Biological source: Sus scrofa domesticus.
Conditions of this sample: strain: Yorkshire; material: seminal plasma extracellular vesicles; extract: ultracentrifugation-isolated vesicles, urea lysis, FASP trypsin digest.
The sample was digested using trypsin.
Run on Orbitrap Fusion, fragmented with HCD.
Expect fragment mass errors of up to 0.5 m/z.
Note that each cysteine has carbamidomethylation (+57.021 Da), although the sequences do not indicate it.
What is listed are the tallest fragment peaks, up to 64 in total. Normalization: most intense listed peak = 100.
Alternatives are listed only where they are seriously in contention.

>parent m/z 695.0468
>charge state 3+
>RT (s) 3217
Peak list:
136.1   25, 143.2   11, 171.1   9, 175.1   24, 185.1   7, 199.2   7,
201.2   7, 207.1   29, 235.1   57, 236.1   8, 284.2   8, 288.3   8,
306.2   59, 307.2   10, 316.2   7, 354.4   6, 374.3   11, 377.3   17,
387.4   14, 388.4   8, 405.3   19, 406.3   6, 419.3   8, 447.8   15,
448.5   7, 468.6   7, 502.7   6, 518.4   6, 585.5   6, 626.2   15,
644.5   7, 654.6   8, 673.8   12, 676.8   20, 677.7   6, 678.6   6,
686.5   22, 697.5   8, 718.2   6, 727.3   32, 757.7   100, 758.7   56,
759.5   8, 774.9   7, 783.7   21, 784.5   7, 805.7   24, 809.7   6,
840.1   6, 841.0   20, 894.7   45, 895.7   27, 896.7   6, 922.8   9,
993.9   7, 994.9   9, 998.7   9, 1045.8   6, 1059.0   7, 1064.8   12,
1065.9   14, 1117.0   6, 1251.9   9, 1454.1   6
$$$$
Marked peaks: 175.1 is y1 +R, 387.4 is y3 +VL, 757.7 is y7, 894.7 is y8 +H, 447.8 is y8²⁺, 993.9 is y9 +V, 1064.8 is y10 +A, 626.2 is y12²⁺ +GE, 676.8 is y13²⁺ +T, 727.3 is y14²⁺ +T, 783.7 is y15²⁺ +L, 235.1 is b2 +AY, 306.2 is b3 +A, 405.3 is b4 +V, 518.4 is b5 +I, 718.2 is y14-H2O²⁺, 207.1 is a2, 377.3 is a4, 136.1 is immonium Y, 406.3 is b4+i, 758.7 is y7+i, 895.7 is y8+i
Rank 1: AYAVILTTGEAVHPSADVLR, very strong
Mods: none
Chemical formula: C93H151N25O29
Mass error: +3.7 ppm
Intensity explained: 62%
Cleavages seen: 13 of 19
Measured neutral mass: 2082.119 Da